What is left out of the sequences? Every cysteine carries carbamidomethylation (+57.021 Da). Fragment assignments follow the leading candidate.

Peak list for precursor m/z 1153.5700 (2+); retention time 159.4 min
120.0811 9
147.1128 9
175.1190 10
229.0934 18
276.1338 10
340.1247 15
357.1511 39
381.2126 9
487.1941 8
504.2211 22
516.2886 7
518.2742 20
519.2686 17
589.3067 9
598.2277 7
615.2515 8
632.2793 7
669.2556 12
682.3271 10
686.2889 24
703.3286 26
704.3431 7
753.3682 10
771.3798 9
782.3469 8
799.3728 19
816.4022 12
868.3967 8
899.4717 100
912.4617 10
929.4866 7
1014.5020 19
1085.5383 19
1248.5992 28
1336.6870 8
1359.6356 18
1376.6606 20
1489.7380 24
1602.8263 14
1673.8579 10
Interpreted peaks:
- F immonium, 120.08
- y1, 147.11
- b2, 229.09
- internal QF, 276.13
- b3-NH3, 340.12
- b3, 357.15
- y3, 381.21
- b4-NH3, 487.19
- b4, 504.22
- y4, 518.27
- internal PVNAH, 519.27
- y5, 589.31
- b5-NH3, 615.25
- b5, 632.28
- internal PVNAHY, 682.33
- b6-NH3, 686.29
- b7-NH3, 799.37
- b7, 816.40
- y8, 899.47
- b8-NH3, 912.46
- b8, 929.49
- y9, 1014.50
- y10, 1085.54
- y11, 1248.60
- y12-NH3, 1359.64
- y12, 1376.66
- y13, 1489.74
- y14, 1602.83
- y15, 1673.86
Peptide matches:
  NNQFQALLQYADPVNAHYAK via the M+1 peak (confidence 90%)
Molecular formula: C104H153N29O31 | Monoisotopic mass: 2304.1287 Da | Protein: Polypyrimidine tract-binding protein 3 (PTBP3, O95758) | Protein positions: 217-236 | Species: Homo sapiens

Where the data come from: The analysed material came from Homo sapiens. Proteins were proteolysed with trypsin. Fragmentation used: HCD.